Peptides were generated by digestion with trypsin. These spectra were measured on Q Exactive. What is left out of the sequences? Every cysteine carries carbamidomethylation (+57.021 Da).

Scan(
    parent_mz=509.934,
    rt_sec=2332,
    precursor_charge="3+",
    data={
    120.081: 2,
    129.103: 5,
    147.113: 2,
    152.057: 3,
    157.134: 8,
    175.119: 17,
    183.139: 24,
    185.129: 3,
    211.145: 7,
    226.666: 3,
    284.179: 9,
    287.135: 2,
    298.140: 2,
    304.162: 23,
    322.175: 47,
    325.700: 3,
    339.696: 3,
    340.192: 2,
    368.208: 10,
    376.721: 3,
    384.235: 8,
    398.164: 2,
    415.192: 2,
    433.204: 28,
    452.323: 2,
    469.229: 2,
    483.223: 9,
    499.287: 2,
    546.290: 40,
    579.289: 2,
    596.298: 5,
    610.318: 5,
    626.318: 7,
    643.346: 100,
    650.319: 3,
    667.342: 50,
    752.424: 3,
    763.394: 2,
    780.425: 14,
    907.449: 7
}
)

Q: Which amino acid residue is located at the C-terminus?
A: Arginine [R].

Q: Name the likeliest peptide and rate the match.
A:
- EPAGAGALMALLEER (prob. 99%)

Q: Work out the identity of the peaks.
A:
mz,ion
175.119,y1 +R
304.162,y2 +E
433.204,y3 +E
546.290,y4 +L
298.140,b3 +EPA
483.223,b6 +GAG
667.342,b8 +AL
287.135,y2-NH3
415.192,y3-H2O

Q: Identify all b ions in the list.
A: b3, b6 and b8.

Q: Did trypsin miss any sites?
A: There are none.

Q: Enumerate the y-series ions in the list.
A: y1, y2, y3 and y4.